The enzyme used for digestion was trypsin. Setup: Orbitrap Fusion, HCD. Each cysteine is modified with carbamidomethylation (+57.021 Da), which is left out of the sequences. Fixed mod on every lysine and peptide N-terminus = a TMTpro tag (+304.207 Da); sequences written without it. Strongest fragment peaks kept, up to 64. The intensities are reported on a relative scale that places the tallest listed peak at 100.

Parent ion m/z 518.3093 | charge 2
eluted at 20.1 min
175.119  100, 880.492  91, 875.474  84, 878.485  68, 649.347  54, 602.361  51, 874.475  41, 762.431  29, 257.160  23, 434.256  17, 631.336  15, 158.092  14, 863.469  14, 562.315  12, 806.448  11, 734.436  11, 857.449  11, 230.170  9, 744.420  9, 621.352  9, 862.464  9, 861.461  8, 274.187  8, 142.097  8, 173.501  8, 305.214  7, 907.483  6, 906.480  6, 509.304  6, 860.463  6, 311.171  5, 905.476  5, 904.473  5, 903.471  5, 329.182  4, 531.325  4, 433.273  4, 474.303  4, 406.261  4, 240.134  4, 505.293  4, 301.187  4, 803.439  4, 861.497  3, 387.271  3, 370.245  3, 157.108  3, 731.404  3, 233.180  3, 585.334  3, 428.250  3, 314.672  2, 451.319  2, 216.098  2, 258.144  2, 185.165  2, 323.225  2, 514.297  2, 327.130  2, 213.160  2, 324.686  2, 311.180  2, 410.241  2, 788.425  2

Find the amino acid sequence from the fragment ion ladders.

Since the precursor at m/z 518.3093 has charge 2+, its neutral mass is 1034.604 Da.

For the y series, read from the C-terminus and start from water plus a proton (19.018):
y1 175.119: +156.101 = R
y2 274.187: +99.068 = V
y3 387.271: +113.084 = L/I
y4 474.303: +87.032 = S
y5 531.325: +57.022 = G
y6 602.361: +71.036 = A
Delta (MH+ - last y): 433.25 = E with the terminal +304.21

Starting from a proton (1.007), the b series reads from the N-terminus:
b1 434.256: +433.249 = E with the terminal +304.21
b2 505.293: +71.037 = A
b3 562.315: +57.022 = G
b4 649.347: +87.032 = S
b5 762.431: +113.084 = L/I
b6 861.497: +99.066 = V
MH+ minus water minus the last b ion: 156.10 = R

EAGSIVR is the matched peptide, and its calculated mass is 1034.604 Da. The ladders do not distinguish L from I.

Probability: 0.99
Peaks accounted for:
175.12 y1+
274.19 y2+
387.27 y3+
474.30 y4+
531.33 y5+
602.36 y6+
434.26 b1+
505.29 b2+
562.32 b3+
649.35 b4+
762.43 b5+
861.50 b6+
157.11 y1-H2O+
158.09 y1-NH3+
257.16 y2-NH3+
370.25 y3-NH3+
514.30 y5-NH3+
585.33 y6-NH3+
631.34 b4-H2O+
744.42 b5-H2O+
406.26 a1+
621.35 a4+
734.44 a5+
509.30 precursor-H2O++
185.17 internal IV-CO
213.16 internal IV
216.10 internal AGS
240.13 internal GSI-H2O
258.14 internal GSI
329.18 internal AGSI
305.21 tag ion